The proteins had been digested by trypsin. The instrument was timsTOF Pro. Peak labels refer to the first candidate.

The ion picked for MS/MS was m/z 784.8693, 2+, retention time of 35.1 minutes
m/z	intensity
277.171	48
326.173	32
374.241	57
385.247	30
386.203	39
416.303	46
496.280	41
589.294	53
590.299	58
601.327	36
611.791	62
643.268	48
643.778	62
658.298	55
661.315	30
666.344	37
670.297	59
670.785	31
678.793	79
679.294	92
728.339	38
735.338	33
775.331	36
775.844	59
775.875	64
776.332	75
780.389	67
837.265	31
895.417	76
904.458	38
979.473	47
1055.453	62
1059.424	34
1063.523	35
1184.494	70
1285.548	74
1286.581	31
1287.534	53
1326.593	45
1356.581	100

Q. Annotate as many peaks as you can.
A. 1356.581 [y11], 679.294 [y11(2+)+i], 678.793 [y11(2+)], 895.417 [y7], 1285.548 [y10], 1184.494 [y9], 780.389 [y6], 775.875 [prec-H2O(2+)], 1055.453 [y8], 374.241 [y3], 643.268 [y10(2+)], 496.280 [b5-H2O], 666.344 [y5], 735.338 [y12(2+)], 385.247 [b4]

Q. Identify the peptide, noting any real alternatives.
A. VIATEC(+57.02)DNYENLK (firm)